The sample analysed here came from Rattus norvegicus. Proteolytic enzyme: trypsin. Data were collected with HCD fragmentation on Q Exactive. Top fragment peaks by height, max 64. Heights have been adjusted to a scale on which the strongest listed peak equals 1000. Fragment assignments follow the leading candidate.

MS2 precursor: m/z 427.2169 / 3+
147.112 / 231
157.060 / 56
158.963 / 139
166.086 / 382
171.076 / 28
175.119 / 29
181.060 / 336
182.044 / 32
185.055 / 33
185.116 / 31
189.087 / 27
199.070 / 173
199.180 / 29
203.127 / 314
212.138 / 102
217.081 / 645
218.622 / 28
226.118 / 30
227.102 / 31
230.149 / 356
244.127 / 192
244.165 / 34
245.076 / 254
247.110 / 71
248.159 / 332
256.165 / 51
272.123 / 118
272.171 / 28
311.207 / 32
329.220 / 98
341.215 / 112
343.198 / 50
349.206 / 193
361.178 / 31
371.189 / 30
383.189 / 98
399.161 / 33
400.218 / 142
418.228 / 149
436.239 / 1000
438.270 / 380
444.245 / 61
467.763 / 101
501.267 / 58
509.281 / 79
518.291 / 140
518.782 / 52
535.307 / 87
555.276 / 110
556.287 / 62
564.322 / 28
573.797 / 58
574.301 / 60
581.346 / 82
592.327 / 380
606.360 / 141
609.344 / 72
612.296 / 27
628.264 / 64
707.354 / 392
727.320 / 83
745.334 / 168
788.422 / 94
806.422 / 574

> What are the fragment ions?
147.112 → y1
171.076 → int ST-H2O
189.087 → int ST
217.081 → a2
218.622 → y4++
226.118 → int GVS-H2O
230.149 → y2-H2O
244.127 → int GVS
245.076 → b2
248.159 → y2
272.123 → int VDG
311.207 → int TKV-H2O
329.220 → int TKV
343.198 → int KVD
349.206 → y3
371.189 → int VDGV
400.218 → int KVDG
418.228 → y4-H2O
436.239 → y4
444.245 → int TKVD
467.763 → y9++
509.281 → y10-H2O++
535.307 → y5
555.276 → b5-H2O
573.797 → y11-H2O++
574.301 → y11-H2O++ 13C
592.327 → y6
707.354 → y7
727.320 → b7-H2O
745.334 → b7
806.422 → y8

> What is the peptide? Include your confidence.
DETKVDGVSTTK [99%]

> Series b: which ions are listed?
b2 and b7.

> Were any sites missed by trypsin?
1, on the C-terminal side of K4.

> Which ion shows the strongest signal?
m/z: 436.239 | Ion: y4 | Description: the last 4 residues (STTK), charge 1+

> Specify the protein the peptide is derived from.
Eukaryotic translation initiation factor 4B (Eif4b, Q5RKG9), residues 526 to 537.